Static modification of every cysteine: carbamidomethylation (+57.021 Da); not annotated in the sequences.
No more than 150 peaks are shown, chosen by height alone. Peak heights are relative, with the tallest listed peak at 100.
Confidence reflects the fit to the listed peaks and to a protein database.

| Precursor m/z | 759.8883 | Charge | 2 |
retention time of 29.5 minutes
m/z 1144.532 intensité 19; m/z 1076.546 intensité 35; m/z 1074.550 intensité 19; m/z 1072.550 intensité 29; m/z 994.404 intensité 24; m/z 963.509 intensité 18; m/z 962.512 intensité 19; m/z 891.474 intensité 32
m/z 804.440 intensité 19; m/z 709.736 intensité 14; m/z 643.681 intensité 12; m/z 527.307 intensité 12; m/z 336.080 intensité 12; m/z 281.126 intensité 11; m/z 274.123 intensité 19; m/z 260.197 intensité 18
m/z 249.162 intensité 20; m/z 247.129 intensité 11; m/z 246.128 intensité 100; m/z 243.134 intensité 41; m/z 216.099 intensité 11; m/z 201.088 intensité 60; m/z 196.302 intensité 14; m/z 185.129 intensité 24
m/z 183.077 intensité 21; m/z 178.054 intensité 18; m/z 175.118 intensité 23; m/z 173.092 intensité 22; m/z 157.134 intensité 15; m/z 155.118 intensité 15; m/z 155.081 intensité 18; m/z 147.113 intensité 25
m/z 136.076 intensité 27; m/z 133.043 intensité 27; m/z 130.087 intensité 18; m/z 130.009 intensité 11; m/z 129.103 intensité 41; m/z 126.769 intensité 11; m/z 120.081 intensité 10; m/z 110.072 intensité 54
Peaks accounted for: {"129.103": "y1-H2O", "130.087": "y1-NH3", "147.113": "y1", "173.092": "a2", "183.077": "b2-H2O", "201.088": "b2", "260.197": "y2", "804.440": "y7", "891.474": "y8", "962.512": "y9", "963.509": "y9 13C", "1076.546": "y10"}
Call: EALENASTNTEVLK
Reliability: 99%
Mods: none
Calculated monoisotopic mass: 1517.7573 Da
Error: +3.1 ppm
Share of listed intensity explained: 34%
Backbone bonds with an ion: 7 of 13
From protein: Charged multivesicular body protein 4b (RRG08_058324, A0AAE0YVV7)
Organism: Elysia crispata
Precursor neutral mass: 1517.762 Da

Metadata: Sample source (organism): Elysia crispata. Mucus extracted in Tris/urea/SDS buffer, reduced, alkylated, acetone-precipitated; SDS-PAGE, in-gel trypsin digestion; nanoLC (EASY-Spray C18, 120 min gradient) on Q Exactive Orbitrap MS/MS. Sample conditions: material: mucus; time: adult. Proteolysis was carried out with trypsin. The peptide ions were fragmented by HCD; the mass spectrometer was Q Exactive.